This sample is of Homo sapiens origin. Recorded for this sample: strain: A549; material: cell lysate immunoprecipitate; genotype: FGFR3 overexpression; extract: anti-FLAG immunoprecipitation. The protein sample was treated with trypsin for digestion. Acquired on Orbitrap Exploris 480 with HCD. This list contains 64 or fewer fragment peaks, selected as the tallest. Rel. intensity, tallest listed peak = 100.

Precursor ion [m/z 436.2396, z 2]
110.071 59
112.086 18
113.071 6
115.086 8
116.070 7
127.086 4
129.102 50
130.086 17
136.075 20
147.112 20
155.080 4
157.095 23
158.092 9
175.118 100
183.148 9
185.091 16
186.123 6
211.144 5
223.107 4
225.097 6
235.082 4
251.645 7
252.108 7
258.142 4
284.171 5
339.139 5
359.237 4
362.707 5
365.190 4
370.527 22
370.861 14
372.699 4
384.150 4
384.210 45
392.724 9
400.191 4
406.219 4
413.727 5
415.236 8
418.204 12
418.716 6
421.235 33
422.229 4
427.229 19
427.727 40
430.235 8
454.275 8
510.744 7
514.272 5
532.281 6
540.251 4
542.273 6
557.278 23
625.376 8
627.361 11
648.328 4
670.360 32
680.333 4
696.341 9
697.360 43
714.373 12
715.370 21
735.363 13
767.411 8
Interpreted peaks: y1 +R (175.12); y3 +QD (418.20); y6 2+ +PIR (392.72); b2 +SP (185.09); b4 +IR (454.28); b6 +QD (697.36); y1-NH3 (158.09); y3-H2O (400.19); y4-NH3 (557.28); y5-NH3 (670.36); y6-NH3 (767.41); y6-NH3 2+ (384.21); b6-NH3 (680.33); a2 (157.10); precursor-H2O 2+ (427.23); precursor-NH3 2+ (427.73); internal PI-CO (183.15); internal PI (211.14); imm R-NH3 (112.09)
ID: SPIRQDR
Match confidence: 0.80
Also possible: none in contention